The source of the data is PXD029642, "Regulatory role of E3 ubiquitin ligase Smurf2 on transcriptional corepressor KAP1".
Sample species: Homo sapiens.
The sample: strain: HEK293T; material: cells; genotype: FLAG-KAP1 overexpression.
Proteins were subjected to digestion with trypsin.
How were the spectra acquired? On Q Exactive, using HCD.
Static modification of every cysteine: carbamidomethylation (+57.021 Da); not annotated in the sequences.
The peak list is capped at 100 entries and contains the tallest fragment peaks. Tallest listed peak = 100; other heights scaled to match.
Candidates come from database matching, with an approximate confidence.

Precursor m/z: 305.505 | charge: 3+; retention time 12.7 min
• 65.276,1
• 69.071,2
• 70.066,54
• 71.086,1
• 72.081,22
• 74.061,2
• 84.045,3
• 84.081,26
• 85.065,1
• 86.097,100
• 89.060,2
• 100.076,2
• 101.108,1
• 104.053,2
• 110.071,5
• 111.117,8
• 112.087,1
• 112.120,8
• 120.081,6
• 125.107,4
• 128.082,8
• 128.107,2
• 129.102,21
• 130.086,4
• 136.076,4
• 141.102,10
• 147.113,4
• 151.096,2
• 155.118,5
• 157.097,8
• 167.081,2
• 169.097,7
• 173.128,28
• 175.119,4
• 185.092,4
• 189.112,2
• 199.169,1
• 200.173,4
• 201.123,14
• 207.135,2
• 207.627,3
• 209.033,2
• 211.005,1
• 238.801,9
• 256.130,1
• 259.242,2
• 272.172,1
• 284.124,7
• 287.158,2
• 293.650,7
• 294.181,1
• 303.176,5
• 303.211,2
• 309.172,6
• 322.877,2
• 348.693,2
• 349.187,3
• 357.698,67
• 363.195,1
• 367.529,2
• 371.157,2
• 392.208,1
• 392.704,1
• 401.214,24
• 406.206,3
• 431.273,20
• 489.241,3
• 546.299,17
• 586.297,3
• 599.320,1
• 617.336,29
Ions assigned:
147.113: y1
74.061: y1++
303.211: y2
431.273: y3
546.299: y4
617.336: y5
309.172: y5++
357.698: y6++
238.801: y6+++
401.214: y7++
201.123: b2
129.102: y1-H2O
130.086: y1-NH3
207.627: y3-NH3++
349.187: y6-NH3++
392.208: y7-H2O++
392.704: y7-NH3++
173.128: a2
141.102: int PA-CO
157.097: int SP-CO
167.081: int SP-H2O
169.097: int PA
185.092: int SP
256.130: int SPA
284.124: int PAN[+0.9840]
371.157: int SPAN[+0.9840]
70.066: P immonium
84.045: Q-NH3 immonium
84.081: K-NH3 immonium
86.097: L/I immonium
101.108: K immonium
112.087: R-NH3 immonium
Proposed peptide: LSPAN[+0.9840]QRK
Match probability: 98%
Molecular formula: C38H67N13O13 | Theoretical neutral mass: 913.4981 Da | Matched intensity: 77% | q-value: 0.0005 | Species: Homo sapiens | Neutral mass: 913.493 Da | Order not shown by the fragments: none